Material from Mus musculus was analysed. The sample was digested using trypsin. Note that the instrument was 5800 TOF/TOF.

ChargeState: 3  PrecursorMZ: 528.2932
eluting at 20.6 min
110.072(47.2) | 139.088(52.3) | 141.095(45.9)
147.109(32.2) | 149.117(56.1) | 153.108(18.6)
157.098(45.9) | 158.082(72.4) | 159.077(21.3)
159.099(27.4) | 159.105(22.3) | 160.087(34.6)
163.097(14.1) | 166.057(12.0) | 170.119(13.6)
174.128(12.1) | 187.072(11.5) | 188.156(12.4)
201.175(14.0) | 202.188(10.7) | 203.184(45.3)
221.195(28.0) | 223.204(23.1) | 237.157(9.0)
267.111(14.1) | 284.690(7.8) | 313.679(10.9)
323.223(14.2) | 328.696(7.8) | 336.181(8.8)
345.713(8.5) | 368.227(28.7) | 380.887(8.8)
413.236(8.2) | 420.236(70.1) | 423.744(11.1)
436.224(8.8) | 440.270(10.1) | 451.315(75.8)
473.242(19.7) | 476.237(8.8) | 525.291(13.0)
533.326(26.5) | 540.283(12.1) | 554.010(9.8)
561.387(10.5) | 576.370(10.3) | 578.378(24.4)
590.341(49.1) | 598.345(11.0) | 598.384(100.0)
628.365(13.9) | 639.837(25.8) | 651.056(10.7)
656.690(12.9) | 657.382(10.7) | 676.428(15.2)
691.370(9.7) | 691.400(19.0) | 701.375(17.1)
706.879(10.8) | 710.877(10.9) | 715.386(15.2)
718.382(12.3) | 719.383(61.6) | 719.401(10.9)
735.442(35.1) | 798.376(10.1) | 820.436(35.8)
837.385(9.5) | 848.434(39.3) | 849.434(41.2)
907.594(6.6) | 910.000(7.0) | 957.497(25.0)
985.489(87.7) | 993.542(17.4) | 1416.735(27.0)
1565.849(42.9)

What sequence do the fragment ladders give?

Charge 3+ and m/z 528.2932 put the neutral mass of the precursor at 1581.858 Da.

The y series goes from the C-terminus, and its starting value is water plus a proton (19.018):
y1 451.315: +432.297 = K(+304.21)
y2 598.384: +147.069 = F
y3 735.442: +137.058 = H
y5 993.542: +258.100 = tentatively E + E
From the last y ion up to MH+: 589.32 = an unresolved gap

In the b series, reading runs from the N-terminus and begins at a proton (1.007):
b1 420.236: +419.229 = D with the terminal +304.21
b2 533.326: +113.090 = L/I
b3 590.341: +57.015 = G
b4 719.383: +129.042 = E
b5 848.434: +129.051 = E
b6 985.489: +137.055 = H
Spacing between the final b ion and MH+ minus water: 579.37 = possibly F + K(+304.21) (order not shown)

Record: peptide (itraq8)-DLGEEHFK(itraq8), matched; mass 1581.861 Da, calculated. The steps do not tell L from I, so the letters chosen there are not shown by the ladders.

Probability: 99%
Fragment matches: 110.072 is H immonium | 368.227 is y3++ | 420.236 is b1 | 423.744 is y4-H2O++ | 451.315 is y1 | 533.326 is b2 | 590.341 is b3 | 598.384 is y2 | 701.375 is b4-H2O | 719.383 is b4 | 735.442 is y3 | 820.436 is a5 | 848.434 is b5 | 849.434 is b5 iso1 | 985.489 is b6 | 993.542 is y5